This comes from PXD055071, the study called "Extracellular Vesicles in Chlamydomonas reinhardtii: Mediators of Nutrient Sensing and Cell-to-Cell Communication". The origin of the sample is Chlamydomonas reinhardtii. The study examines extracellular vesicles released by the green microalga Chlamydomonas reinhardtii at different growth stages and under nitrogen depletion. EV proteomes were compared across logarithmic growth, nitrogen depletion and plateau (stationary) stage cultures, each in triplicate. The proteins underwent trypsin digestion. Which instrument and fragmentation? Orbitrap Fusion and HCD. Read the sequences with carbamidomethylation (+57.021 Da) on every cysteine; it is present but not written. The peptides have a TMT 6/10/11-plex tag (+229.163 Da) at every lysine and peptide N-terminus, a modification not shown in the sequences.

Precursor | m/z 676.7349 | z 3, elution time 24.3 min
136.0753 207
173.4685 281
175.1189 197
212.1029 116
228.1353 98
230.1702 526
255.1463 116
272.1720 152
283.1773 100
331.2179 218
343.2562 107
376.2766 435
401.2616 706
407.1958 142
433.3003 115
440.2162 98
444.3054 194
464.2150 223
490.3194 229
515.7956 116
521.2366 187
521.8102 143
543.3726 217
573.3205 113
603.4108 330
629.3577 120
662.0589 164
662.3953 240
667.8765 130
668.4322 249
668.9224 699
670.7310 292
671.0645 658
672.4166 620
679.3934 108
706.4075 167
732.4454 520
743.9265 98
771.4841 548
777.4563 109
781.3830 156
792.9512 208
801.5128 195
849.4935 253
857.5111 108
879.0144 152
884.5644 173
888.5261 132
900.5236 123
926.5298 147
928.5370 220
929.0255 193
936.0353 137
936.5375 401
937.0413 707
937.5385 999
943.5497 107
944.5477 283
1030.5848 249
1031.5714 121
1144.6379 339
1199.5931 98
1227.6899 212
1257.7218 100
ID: TIVEVLNGGDATKPR
Probability correct: 0.99
Runners-up: none close
Calculated mass: 2027.1781 Da | Precursor error: +2.4 ppm | Share of listed intensity explained: 41% | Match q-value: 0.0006 | Specificity: one end was not made by the enzyme | Stretches of unproven order: G8-D10, A11-K13
Interpreted peaks:
ion	m/z
y1	175.1189
y2	272.1720
y5	801.5128
y5^2	401.2616
y8	1030.5848
y8^2	515.7956
y9	1144.6379
y10	1257.7218
y10^2	629.3577
y13^2	792.9512
y14^2	849.4935
b1	331.2179
b2	444.3054
b3	543.3726
b4	672.4166
b5	771.4841
b6	884.5644
b10	1227.6899
b13^2	879.0144
y2-17	255.1463
prec-18^3	670.7310
prec-17^3	671.0645
whole tag	230.1702